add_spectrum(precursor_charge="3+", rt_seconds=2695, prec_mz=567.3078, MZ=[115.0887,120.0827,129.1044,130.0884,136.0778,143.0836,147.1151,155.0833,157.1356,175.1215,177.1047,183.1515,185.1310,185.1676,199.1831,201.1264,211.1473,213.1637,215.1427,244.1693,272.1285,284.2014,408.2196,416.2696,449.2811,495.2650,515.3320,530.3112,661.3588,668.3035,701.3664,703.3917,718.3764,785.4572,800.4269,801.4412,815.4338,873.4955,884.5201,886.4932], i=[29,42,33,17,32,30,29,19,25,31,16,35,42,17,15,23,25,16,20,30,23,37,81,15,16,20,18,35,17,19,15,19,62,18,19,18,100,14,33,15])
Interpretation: IAVLTSGGDAPGMNAAVR
Certainty: probable
Modifications: none
Precursor error: +17.2 ppm
Bonds covered: 8 of 17
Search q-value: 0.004
Ions assigned:
y1	175.1215
y4	416.2696
y5	530.3112
y6	661.3588
y7	718.3764
y8	815.4338
y8++	408.2196
b2	185.1310
b3	284.2014
a2	157.1356

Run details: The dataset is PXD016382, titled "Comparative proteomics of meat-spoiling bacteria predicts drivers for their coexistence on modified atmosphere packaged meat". Experimental condition: material: bacterial cells; medium: meat simulation medium; time: exponential growth phase. Peptides were generated by digestion with trypsin. Data were collected with HCD fragmentation on Q Exactive HF-X.